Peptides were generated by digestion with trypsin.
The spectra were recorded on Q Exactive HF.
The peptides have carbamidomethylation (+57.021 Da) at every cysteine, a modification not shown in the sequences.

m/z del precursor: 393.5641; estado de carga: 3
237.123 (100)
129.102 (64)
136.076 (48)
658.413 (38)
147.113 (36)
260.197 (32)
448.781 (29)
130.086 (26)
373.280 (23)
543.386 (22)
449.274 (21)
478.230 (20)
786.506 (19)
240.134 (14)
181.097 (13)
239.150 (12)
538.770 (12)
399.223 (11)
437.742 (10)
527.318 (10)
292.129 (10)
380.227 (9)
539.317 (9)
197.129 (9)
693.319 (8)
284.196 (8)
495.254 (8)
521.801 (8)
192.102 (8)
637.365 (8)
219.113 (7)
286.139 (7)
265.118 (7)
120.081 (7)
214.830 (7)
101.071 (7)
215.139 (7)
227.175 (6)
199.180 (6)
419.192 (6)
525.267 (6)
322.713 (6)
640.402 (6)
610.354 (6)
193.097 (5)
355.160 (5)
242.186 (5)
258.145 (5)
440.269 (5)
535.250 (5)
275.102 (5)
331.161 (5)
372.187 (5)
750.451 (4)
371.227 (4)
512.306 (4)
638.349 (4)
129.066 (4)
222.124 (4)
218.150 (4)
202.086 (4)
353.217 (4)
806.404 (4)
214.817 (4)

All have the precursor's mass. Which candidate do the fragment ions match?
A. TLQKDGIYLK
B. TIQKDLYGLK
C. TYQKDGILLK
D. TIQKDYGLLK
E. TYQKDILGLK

Option C, TYQKDGILLK. b and y ions matched to peaks: 4 for A, 4 for B, 10 for C, 6 for D and 7 for E.

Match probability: 99%
Annotated peaks: 237.123: a2 | 129.102: y1-H2O | 136.076: immonium Y | 658.413: y6 | 147.113: y1 | 260.197: y2 | 448.781: y8-H2O 2+ | 130.086: y1-NH3 | 373.280: y3 | 543.386: y5 | 449.274: y8-NH3 2+ | 786.506: y7 | 399.223: internal DGIL | 292.129: internal YQ | 539.317: y9 2+ | 693.319: b6 | 284.196: internal GIL | 286.139: internal DGI | 265.118: b2 | 101.071: immonium Q | 227.175: internal IL | 199.180: internal IL-CO | 640.402: y6-H2O | 242.186: y2-H2O | 535.250: internal YQKD | 372.187: internal QKD | 806.404: b7